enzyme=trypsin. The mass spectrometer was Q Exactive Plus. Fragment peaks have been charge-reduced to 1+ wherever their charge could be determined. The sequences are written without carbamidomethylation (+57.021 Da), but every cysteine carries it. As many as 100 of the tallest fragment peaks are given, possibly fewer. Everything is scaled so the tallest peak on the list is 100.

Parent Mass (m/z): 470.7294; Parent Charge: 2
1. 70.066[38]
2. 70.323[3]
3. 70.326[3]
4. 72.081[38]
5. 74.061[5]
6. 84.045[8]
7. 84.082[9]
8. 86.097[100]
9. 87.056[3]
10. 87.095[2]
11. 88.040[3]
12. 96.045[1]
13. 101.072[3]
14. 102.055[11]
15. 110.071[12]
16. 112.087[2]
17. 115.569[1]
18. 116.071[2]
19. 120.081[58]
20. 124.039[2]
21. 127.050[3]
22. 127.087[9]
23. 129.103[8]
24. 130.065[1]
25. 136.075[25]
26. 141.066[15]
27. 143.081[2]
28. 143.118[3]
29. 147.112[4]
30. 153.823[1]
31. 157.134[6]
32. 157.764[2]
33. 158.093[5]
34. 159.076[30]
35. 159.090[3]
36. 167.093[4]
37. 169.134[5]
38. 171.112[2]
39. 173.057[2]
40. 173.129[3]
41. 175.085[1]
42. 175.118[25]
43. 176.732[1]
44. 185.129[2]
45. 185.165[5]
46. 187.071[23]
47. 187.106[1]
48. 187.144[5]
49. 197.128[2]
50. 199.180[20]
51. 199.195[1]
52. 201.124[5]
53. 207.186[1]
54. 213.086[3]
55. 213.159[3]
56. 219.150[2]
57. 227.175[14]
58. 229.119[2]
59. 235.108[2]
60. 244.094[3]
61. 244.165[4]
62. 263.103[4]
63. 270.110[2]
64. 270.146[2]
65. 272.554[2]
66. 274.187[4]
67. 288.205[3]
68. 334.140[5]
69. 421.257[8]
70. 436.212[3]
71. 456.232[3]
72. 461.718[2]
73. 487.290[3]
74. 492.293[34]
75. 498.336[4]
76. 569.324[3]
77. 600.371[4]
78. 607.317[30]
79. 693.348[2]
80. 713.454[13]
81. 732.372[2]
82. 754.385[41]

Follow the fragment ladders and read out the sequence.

The precursor ion at m/z 470.7294 carries charge 2+, so its neutral mass is 939.444 Da.

y ions read from the C-terminal end; the starting point is water plus a proton (19.018):
y1 175.118: +156.100 = R
y2 274.187: +99.069 = V
y3 421.257: +147.070 = F
y4 492.293: +71.036 = A
y5 607.317: +115.024 = D
y6 754.385: +147.068 = F
Going from the last y ion to the whole peptide (MH+): 186.07 = a gap (could be W, or A + D, or E + G, in either order)

b ladder, read from the N-terminal end, beginning with a proton (1.007):
b ion 187.071: +186.064 = a gap (could be W, or A + D, or E + G, in either order)
b ion 334.140: +147.069 = F

These steps get as far as <gap 186.064>FDAFVR, leaving the gaps open.

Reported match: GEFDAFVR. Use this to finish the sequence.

GE weighs 186.064, for the gap of 186.064.
The peptide's calculated mass is 939.445 Da.

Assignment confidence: 0.99
Fragment matches:
175.12,y1
274.19,y2
421.26,y3
492.29,y4
607.32,y5
754.39,y6
187.07,b2
334.14,b3
158.09,y1-NH3
159.08,a2
461.72,prec-H2O++
235.11,int(FD-CO)
263.10,int(FD)
72.08,immonium V
84.05,immonium E-H2O
88.04,immonium D
102.06,immonium E
112.09,immonium R-NH3
120.08,immonium F